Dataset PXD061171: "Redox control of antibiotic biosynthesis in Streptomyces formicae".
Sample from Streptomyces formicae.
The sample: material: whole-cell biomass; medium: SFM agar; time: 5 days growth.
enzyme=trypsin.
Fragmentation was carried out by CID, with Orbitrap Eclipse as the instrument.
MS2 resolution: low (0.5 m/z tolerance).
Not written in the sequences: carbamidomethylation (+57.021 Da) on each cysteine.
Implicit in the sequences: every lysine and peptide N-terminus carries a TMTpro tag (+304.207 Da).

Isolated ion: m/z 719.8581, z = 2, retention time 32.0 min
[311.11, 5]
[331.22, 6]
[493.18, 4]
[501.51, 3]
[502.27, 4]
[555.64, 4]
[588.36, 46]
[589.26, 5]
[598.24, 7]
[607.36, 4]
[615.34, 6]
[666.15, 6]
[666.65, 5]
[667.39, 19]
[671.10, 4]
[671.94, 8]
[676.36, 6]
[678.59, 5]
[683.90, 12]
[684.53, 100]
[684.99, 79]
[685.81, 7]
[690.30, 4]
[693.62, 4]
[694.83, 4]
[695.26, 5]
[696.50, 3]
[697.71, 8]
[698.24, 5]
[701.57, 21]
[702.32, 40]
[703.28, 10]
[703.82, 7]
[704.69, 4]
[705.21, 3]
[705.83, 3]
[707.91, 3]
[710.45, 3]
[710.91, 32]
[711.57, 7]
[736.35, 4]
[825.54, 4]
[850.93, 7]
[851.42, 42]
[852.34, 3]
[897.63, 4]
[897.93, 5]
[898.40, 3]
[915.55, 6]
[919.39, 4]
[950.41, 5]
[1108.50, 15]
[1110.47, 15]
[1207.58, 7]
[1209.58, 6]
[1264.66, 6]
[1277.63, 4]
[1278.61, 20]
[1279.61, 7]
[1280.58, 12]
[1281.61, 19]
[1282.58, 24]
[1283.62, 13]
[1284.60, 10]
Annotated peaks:
- y3, 331.22
- y6, 588.36
- y9, 919.39
- b3, 607.36
- b4, 736.35
- b5, 851.42
- b8, 1108.50
- b9, 1207.58
- b10, 1264.66
- b2-H2O, 502.27
- parent-H2O^2, 710.91
- b5 M+1, 852.34
Best match: SQSEDGAEVGR
Confidence in the match: 0.99
Mods: only the fixed ones
Formula: C51[13C]7H96N16[15N]2O24
Calculated mass: 1437.7020 Da
Bonds covered: 7 of 10
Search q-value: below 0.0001
Source protein: Putative membrane protein (KY5_5103c, A0A291QEH4)
Residues whose order the peaks leave open: S1-Q2, G6-E8